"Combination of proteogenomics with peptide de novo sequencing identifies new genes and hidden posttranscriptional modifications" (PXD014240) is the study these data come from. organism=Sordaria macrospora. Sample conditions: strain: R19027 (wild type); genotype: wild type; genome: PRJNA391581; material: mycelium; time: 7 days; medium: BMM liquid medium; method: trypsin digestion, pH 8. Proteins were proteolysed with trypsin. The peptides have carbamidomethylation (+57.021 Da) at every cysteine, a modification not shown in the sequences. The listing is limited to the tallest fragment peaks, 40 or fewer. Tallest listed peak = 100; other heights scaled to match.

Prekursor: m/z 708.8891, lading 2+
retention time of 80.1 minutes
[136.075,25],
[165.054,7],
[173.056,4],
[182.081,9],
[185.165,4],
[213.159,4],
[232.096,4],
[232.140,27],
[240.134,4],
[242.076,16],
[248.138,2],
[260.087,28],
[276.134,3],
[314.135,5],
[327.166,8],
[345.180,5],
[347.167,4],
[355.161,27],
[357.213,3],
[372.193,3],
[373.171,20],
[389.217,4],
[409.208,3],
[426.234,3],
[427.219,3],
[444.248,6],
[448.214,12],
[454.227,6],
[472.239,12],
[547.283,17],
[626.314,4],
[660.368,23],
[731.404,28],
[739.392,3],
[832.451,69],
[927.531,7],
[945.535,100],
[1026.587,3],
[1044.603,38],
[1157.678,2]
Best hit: DGSLVLTALVTDGR (confidence 99%)
Mods: none
Formula: C60H105N17O22
Monoisotopic mass: 1415.7620 Da
Mass error: +1.2 ppm
Bonds covered: 11 of 13
Organism: Sordaria macrospora
Observed mass: 1415.764 Da
Order taken from the database: D1-G2, G13-R14
Ions assigned: b2 (173.06) | int(LV-CO) (185.17) | int(LV) (213.16) | y2 (232.14) | b3-H2O (242.08) | b3 (260.09) | y3 (347.17) | b4-H2O (355.16) | int(GSLV) (357.21) | b4 (373.17) | a5 (444.25) | y4 (448.21) | b5-H2O (454.23) | b5 (472.24) | y5 (547.28) | y6 (660.37) | y7 (731.40) | b8-H2O (739.39) | y8 (832.45) | y9-H2O (927.53) | y9 (945.54) | y10-H2O (1026.59) | y10 (1044.60) | y11 (1157.68)